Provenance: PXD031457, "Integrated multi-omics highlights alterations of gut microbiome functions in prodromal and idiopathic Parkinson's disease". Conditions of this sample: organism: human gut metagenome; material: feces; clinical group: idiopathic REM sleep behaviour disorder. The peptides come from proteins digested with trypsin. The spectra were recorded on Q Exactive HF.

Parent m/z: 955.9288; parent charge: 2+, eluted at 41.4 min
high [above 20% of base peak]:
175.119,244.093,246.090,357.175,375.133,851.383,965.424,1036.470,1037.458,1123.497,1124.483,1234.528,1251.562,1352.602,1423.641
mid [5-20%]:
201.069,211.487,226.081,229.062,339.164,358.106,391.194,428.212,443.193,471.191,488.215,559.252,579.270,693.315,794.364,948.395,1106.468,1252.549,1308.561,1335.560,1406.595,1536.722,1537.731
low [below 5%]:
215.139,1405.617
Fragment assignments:
y1: 175.119
NE-H2O internal: 226.081
b2-NH3: 229.062
NE internal: 244.093
b2: 246.090
NEL-H2O internal: 339.164
NEL internal: 357.175
b3-NH3: 358.106
b3: 375.133
y3: 391.194
NELA internal: 428.212
b4-NH3: 471.191
b4: 488.215
b5: 559.252
y5: 579.270
y6: 693.315
y7: 794.364
y8: 851.383
y9-NH3: 948.395
y9: 965.424
y10: 1036.470
y11-NH3: 1106.468
y11: 1123.497
y12-NH3: 1234.528
y12: 1251.562
y13-NH3: 1335.560
y13: 1352.602
y14-H2O: 1405.617
y14-NH3: 1406.595
y14: 1423.641
y15: 1536.722
y15 13C: 1537.731
Interpretation: MNELATQSANGTNSTTDR
P(correct): 0.80
Also possible: MNELATQASNGTNSTTDR (0.20)